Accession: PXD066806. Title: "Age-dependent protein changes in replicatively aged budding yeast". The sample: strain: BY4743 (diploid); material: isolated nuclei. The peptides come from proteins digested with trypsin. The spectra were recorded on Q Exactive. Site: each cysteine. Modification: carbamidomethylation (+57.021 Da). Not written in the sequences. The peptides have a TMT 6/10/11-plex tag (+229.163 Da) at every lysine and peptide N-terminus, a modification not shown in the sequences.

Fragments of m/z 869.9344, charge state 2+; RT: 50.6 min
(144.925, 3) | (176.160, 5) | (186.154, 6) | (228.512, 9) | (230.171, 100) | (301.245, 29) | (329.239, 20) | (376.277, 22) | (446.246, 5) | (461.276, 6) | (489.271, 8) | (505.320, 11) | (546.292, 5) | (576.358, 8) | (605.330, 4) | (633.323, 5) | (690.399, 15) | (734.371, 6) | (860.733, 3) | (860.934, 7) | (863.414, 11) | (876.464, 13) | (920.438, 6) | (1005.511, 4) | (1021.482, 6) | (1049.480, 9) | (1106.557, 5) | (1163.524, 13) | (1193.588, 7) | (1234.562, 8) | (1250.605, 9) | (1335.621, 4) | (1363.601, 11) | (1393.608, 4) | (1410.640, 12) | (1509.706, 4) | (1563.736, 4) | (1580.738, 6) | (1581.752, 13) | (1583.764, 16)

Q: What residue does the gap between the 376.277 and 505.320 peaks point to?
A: A residue mass of 129.043, that of glutamate (E), matches the observed gap of 129.043.

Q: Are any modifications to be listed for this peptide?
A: No, none to report.

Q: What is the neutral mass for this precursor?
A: Using (m/z − 1.00728) × 2, the mass is 1737.854 Da.

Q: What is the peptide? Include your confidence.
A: VCGSTEGENAEK
How sure: almost certain
Other candidates: n/a

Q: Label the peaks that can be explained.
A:
230.171: cleaved tag
301.245: a1
376.277: y1
329.239: b1
690.399: y4
1163.524: b9
876.464: y6
1410.640: y11
1363.601: b11
863.414: b6
505.320: y2
1250.605: y10
1049.480: b8
576.358: y3
489.271: b2
1234.562: b10
860.934: precursor-H2O++
1193.588: y9
920.438: b7
734.371: b5
1021.482: a8
461.276: a2
633.323: b4
546.292: b3
1106.557: y8
1393.608: y11-NH3
1005.511: y7
605.330: a4

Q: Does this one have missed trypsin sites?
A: Zero.

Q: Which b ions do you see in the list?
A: b1, b2, b3, b4, b5, b6, b7, b8, b9, b10 and b11.